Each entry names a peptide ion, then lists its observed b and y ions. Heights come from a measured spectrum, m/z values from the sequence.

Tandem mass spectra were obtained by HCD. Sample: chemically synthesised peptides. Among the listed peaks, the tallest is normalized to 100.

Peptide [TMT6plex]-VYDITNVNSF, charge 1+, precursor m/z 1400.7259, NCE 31
329.2386=18 (b1+)
492.3019=12 (b2+)
607.3289=100 (b3+)
720.4130=32 (b4+)
821.4606=28 (b5+)
935.5035=57 (b6+)
1034.5720=29 (b7+)
1148.6149=13 (b8+)
1235.6470=5 (b9+)

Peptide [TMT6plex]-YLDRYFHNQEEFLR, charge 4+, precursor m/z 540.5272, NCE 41
175.1190=99 (y1+)
218.1394=2 (y3++)
288.2030=41 (y2+)
389.2265=76 (b4++)
393.2336=26 (b1+)
408.8836=10 (b7+++)
435.2714=69 (y3+)
446.8979=42 (b8+++)
468.2327=2 (y7++)
470.7581=38 (b5++)
489.5841=8 (b9+++)
506.3176=14 (b2+)
532.5983=3 (b10+++)
544.2924=100 (b6++)
564.3140=66 (y4+)
612.8218=63 (b7++)
621.3445=44 (b3+)
662.3300=1 (b13+++)
669.8433=25 (b8++)
693.3566=38 (y5+)
733.8726=4 (b9++)
777.4457=2 (b4+)
798.3939=3 (b10++)
821.4152=10 (y6+)
862.9152=2 (b11++)
935.4581=6 (y7+)
936.4493=2 (b12++)
940.5090=2 (b5+)
1087.5774=4 (b6+)

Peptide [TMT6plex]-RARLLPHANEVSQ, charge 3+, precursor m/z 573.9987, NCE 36
147.0764=30 (y1+)
234.1084=29 (y2+)
468.8188=2 (b6++)
537.3483=15 (b7++)
572.8669=8 (b8++)
629.8883=21 (b9++)
694.4096=100 (b10++)
743.9438=19 (b11++)
787.4598=8 (b12++)
839.5777=2 (b5+)

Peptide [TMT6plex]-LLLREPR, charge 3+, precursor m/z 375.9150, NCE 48
136.5895=2 (y2++)
175.1190=80 (y1+)
272.1717=74 (y2+)
279.1613=1 (y4++)
335.7034=3 (y5++)
343.2543=100 (b1+)
363.2654=4 (b4++)
392.2454=3 (y6++)
401.2143=9 (y3+)
456.3383=36 (b2+)
569.4224=5 (b3+)

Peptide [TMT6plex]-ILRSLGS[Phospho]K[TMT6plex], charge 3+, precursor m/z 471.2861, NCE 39
306.7234=100 (b3++)
343.2543=83 (b1+)
350.2394=35 (b4++)
376.2757=92 (y1+)
406.7814=10 (b5++)
435.2921=42 (b6++)
456.3383=49 (b2+)
543.2741=6 (y2+)

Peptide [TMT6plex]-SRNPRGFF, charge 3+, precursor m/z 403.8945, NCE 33
166.0863=100 (y1+)
237.1553=62 (b2++)
294.1768=46 (b3++)
312.1686=6 (y5++)
313.1547=10 (y2+)
317.2022=8 (b1+)
342.7032=2 (b4++)
420.7537=6 (b5++)
447.2407=2 (y7++)
449.2644=6 (b6++)
473.3033=8 (b2+)
522.7986=6 (b7++)
526.2772=27 (y4+)
587.3463=2 (b3+)
623.3300=42 (y5+)
684.3990=4 (b4+)
737.3729=15 (y6+)

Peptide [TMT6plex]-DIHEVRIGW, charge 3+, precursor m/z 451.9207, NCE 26
205.0972=14 (y1+)
262.1186=4 (y2+)
298.1737=34 (b3++)
345.1971=73 (b1+)
362.6950=21 (b4++)
412.2292=2 (b5++)
448.7405=39 (y7++)
458.2812=63 (b2+)
490.2798=9 (b6++)
505.2825=38 (y8++)
531.3038=11 (y4+)
546.8218=2 (b7++)
575.3325=10 (b8++)
595.3401=14 (b3+)
630.3722=53 (y5+)
724.3827=2 (b4+)
759.4148=100 (y6+)
896.4737=3 (y7+)